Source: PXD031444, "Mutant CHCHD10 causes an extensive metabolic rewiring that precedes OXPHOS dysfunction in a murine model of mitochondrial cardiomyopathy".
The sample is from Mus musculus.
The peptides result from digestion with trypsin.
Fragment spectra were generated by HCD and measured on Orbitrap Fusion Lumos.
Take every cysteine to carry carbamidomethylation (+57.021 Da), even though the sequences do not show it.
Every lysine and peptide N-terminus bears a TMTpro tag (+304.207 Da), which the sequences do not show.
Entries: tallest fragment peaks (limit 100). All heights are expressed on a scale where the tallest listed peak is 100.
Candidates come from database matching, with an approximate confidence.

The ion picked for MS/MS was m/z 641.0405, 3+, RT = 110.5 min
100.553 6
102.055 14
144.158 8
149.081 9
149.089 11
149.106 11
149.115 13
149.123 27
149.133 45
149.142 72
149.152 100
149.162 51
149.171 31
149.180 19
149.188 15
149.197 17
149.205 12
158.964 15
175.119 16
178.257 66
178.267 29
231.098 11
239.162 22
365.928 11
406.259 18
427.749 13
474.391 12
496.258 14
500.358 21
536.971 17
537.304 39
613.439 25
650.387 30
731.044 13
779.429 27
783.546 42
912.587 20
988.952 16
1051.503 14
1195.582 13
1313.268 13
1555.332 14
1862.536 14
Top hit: TMLETEEGILLLVR
Conf.: almost certain
Modified residues: only the fixed ones | Theoretical neutral mass: 1920.0926 Da | Precursor error: +3.7 ppm | Matched intensity: 26% | Bonds covered: 10 of 13 | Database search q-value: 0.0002 | Protein's organism: Mus musculus
Assignments:
102.055  immonium E
175.119  y1
406.259  b1
500.358  y4
537.304  b2
613.439  y5
650.387  b3
779.429  b4
783.546  y7
912.587  y8
1195.582  b8